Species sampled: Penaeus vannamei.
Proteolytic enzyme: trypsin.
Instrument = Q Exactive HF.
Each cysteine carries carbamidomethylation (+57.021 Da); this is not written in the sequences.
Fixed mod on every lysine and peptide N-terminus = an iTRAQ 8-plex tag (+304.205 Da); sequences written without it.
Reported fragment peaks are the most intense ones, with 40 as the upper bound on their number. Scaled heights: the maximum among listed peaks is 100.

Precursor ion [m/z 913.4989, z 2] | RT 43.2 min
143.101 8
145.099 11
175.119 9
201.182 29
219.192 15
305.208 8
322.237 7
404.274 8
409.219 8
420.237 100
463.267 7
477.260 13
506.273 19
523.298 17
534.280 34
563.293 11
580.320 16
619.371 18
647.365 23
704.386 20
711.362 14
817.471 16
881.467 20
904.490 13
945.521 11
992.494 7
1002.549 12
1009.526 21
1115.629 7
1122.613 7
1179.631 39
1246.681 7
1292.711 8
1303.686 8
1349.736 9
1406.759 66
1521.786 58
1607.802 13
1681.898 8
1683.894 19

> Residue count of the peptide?
Length: 16 residues.

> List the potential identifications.
1. DGGIGIQGIMGPPGPR (confidence 99%)

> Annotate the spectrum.
y1 = 175.12, y5 = 523.30, y6 = 580.32, y7 = 711.36, y9 = 881.47, y10 = 1009.53, y11 = 1122.61, y12 = 1179.63, y13 = 1292.71, y14 = 1349.74, y15 = 1406.76, b1 = 420.24, b2 = 477.26, b3 = 534.28, b4 = 647.37, b5 = 704.39, b6 = 817.47, b7 = 945.52, b8 = 1002.55, b9 = 1115.63, b10 = 1246.68, b11 = 1303.69, y4-17 = 409.22, y5-17 = 506.27, y6-17 = 563.29, y10-17 = 992.49, a4 = 619.37, p-18(2+) = 904.49

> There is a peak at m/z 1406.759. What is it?
The ion y15 gives the peak at m/z 1406.759; it corresponds to the last 15 residues (GGIGIQGIMGPPGPR), charge 1+.

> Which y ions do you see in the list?
y1, y5, y6, y7, y9, y10, y11, y12, y13, y14 and y15.

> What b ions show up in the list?
b1, b2, b3, b4, b5, b6, b7, b8, b9, b10 and b11.